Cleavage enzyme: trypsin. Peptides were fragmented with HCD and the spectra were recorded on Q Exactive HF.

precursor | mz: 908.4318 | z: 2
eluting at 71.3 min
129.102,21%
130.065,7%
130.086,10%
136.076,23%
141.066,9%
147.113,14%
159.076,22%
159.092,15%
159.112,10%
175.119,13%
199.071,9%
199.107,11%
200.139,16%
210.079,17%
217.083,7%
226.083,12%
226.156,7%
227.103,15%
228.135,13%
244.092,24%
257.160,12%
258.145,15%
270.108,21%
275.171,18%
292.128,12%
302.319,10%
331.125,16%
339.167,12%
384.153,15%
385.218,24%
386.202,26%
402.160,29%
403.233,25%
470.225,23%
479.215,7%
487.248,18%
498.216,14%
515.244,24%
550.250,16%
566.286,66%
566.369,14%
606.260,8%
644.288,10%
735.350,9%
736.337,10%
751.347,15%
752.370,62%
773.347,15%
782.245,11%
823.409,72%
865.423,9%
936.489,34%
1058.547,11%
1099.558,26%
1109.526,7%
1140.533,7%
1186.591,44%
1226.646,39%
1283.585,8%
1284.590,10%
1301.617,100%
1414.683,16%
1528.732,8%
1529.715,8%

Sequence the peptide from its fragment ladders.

A neutral mass of 1814.849 Da follows from the precursor at m/z 908.4318 with charge 2+.

The y ions, taken from the C-terminus, build up from water plus a proton (19.018):
y1 147.113: +128.095 = K
y2 275.171: +128.058 = Q
y3 403.233: +128.062 = Q
y4 566.286: +163.053 = Y
y5 752.370: +186.084 = W
y6 823.409: +71.039 = A
y7 936.489: +113.080 = L/I
y(n) 1301.617: +365.128 = an unread stretch
y(n) 1414.683: +113.066 = L/I
y(n) 1528.732: +114.049 = N
From: last y ion; to: whole peptide (MH+); difference: 287.12 = a gap that fits M + R, or T + W (order open)

Take a proton (1.007) as the start and read the b series from the N-terminus:
b2 159.076: +158.069 = a gap that fits A + S, or G + T (order open)
b4 402.160: +243.084 = a gap that fits D + Q, or E + N, or G + W (order open)
b5 515.244: +113.084 = L/I

The complement of y 1528.732 lies 129.06 from b 159.076: E

Putting the steps together: [gap 158.069]ENL[gap 365.128]LAWYQQK. This is not a full sequence. L is written for L/I.

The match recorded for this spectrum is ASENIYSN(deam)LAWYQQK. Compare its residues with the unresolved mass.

158.069 Da is AS, whose residues add up to 158.069.
365.128 Da is YSN(deam), whose residues add up to 365.122.
Calculated mass 1814.848 Da; observed 1814.849 Da.

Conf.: probable, 95%
Peaks accounted for: 129.102: y(1)-H2O, 130.086: y(1)-NH3, 136.076: imm. Y, 141.066: b(2)-H2O, 147.113: y(1), 159.076: b(2), 159.092: imm. W, 199.071: internal SE-H2O, 200.139: internal NI-CO, 217.083: internal SE, 226.083: internal EN-H2O, 228.135: internal NI, 244.092: internal EN, 257.160: y(2)-H2O, 258.145: y(2)-NH3, 270.108: b(3)-H2O, 275.171: y(2), 292.128: internal YQ, 331.125: internal SEN, 384.153: b(4)-H2O, 385.218: y(3)-H2O, 386.202: y(3)-NH3, 402.160: b(4), 403.233: y(3), 479.215: internal IYSN(deam), 487.248: a(5), 498.216: b(5)-NH3, 515.244: b(5), 566.286: y(4), 735.350: y(5)-NH3, 752.370: y(5), 823.409: y(6), 936.489: y(7), 1283.585: y(10)-H2O, 1284.590: y(10)-NH3, 1301.617: y(10), 1414.683: y(11), 1528.732: y(12)